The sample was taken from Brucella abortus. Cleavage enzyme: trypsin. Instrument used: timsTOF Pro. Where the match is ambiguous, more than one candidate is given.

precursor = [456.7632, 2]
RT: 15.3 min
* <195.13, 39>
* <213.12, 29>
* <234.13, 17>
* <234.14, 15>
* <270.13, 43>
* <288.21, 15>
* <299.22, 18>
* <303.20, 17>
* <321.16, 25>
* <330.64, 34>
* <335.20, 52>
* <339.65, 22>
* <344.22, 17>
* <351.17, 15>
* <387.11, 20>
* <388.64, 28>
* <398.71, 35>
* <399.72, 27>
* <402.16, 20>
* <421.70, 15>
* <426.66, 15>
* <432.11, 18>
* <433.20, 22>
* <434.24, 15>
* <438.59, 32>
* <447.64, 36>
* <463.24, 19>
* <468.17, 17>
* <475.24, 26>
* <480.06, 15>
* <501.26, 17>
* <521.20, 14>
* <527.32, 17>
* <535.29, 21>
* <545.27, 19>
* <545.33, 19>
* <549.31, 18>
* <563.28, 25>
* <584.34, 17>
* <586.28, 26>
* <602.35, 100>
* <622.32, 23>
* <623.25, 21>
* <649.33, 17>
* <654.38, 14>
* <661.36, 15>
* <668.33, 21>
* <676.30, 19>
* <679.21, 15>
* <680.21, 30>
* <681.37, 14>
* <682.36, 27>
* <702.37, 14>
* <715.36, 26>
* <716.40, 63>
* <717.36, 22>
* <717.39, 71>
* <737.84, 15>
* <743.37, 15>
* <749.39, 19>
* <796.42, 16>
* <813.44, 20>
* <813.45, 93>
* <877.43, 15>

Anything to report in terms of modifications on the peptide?
No.

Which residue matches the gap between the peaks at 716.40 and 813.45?
The gap amounts to 97.05; the matching residue is proline (P) at residue mass 97.05.

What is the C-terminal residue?
K = lysine.

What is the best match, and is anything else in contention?
VPNGPLTSK
Reliability: near certain, 99%

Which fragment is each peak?
y2 at 234.14, y3 at 335.20, y5 at 545.33, y6 at 602.35, y7 at 716.40, y8 at 813.45, y5-18 at 527.32, y6-18 at 584.34, y8-17 at 796.42, b4-17 at 351.17, b7-18 at 661.36, b8-17 at 749.39

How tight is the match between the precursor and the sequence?
Compared with the calculated m/z (456.7611), the error amounts to +4.6 ppm.